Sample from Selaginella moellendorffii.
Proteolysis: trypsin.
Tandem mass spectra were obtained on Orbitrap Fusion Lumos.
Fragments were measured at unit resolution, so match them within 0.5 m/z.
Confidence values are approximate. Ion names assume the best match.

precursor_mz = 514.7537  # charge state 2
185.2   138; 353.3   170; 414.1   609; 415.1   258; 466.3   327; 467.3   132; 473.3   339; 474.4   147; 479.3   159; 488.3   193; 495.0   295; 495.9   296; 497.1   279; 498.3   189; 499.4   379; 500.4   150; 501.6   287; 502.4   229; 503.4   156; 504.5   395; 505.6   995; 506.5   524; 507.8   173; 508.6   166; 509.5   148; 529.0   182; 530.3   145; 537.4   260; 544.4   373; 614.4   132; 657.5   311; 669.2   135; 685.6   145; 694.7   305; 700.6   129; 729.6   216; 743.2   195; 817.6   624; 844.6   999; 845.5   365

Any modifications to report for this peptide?
The answer is no.

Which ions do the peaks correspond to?
y4 at 499.4; y5 +D at 614.4; y6 +D at 729.6; y7 +D at 844.6; y8²⁺ +L at 479.3; b2 +AL at 185.2; b5 +DDD at 530.3; prec-H2O²⁺ at 505.6; y4 iso1 at 500.4; y7 iso1 at 845.5

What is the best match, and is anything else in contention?
1) ALDDDPQVR, 99%